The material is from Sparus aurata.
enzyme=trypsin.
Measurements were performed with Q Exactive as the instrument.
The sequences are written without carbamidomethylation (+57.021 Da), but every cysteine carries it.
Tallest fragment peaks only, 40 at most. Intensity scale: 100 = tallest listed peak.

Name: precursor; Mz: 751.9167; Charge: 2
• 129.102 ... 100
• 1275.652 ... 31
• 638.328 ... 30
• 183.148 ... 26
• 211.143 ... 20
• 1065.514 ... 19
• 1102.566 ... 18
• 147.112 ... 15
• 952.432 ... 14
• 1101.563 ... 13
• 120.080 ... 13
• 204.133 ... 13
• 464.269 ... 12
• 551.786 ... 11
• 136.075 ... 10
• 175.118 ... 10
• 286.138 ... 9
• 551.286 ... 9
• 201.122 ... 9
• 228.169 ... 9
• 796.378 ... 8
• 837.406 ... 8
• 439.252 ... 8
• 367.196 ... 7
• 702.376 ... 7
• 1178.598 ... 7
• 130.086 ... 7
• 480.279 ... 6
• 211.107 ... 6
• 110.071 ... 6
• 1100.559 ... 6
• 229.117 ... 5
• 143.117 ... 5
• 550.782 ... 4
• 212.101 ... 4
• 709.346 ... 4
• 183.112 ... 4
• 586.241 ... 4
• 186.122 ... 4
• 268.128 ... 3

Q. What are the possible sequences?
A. VKPLLDQNDLYGK
Estimated probability: 0.99

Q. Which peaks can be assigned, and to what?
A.
129.102	y1-H2O
1275.652	y11
638.328	y11^2
211.143	b2-NH3
1065.514	y9
147.112	y1
952.432	y8
204.133	y2
136.075	immonium Y
201.122	internal LD-CO
228.169	b2
837.406	y7
439.252	internal PLLD
367.196	y3
702.376	y12^2
1178.598	y10
130.086	y1-NH3
480.279	y4
229.117	internal LD
709.346	y6
186.122	y2-H2O

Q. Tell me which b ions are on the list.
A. b2.

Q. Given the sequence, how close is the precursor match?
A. Using the theoretical m/z of 751.9143, one obtains an error of +3.2 ppm.

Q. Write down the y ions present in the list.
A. y1, y2, y3, y4, y6, y7, y8, y9, y10, y11 and y12.

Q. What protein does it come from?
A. Splicing factor 3a, subunit 3 (SF3A3, A0A671W3R5), residues 200 to 212.